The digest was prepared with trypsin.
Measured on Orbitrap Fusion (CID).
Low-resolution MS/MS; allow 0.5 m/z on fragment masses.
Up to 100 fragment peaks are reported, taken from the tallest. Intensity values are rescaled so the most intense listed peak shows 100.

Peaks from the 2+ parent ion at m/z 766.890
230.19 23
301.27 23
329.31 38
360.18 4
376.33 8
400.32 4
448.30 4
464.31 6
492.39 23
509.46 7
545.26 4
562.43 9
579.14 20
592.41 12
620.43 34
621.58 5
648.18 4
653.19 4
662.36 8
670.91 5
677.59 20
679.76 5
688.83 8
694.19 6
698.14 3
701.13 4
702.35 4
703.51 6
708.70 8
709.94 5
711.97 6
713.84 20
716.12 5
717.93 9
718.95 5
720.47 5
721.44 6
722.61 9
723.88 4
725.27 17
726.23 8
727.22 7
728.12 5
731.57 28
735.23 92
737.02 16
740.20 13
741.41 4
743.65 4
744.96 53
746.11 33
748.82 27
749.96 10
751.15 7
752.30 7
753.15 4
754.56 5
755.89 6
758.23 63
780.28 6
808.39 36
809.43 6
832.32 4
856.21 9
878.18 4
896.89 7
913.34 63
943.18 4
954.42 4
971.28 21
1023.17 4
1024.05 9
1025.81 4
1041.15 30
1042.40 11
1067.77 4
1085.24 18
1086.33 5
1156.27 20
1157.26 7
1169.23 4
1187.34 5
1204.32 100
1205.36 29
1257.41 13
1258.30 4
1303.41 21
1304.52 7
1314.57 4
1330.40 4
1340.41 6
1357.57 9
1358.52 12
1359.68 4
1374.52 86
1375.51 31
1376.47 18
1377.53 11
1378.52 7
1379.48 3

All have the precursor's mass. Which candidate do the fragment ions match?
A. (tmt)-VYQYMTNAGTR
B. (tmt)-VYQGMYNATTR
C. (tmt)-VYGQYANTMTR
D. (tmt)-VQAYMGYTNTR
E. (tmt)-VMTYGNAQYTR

B
Looking at matched b and y ions, we get 9 for A, 17 for B, 9 for C, 5 for D and 7 for E.

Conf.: 0.99
Fragment ions:
- y5, 562.43
- y6, 725.27
- y7, 856.21
- y8, 913.34
- y9, 1041.15
- y10, 1204.32
- b1, 329.31
- b2, 492.39
- b3, 620.43
- b5, 808.39
- b6, 971.28
- b7, 1085.24
- b8, 1156.27
- b9, 1257.41
- b10, 1358.52
- y3-NH3, 360.18
- y5-NH3, 545.26
- b6-NH3, 954.42
- a1, 301.27
- a2, 464.31
- a3, 592.41
- precursor-H2O(2+), 758.23
- b3+i, 621.58
- y6+i, 726.23
- b5+i, 809.43
- b7+i, 1086.33
- b8+i, 1157.26
- y10+i, 1205.36
- b9+i, 1258.30
- b10+i, 1359.68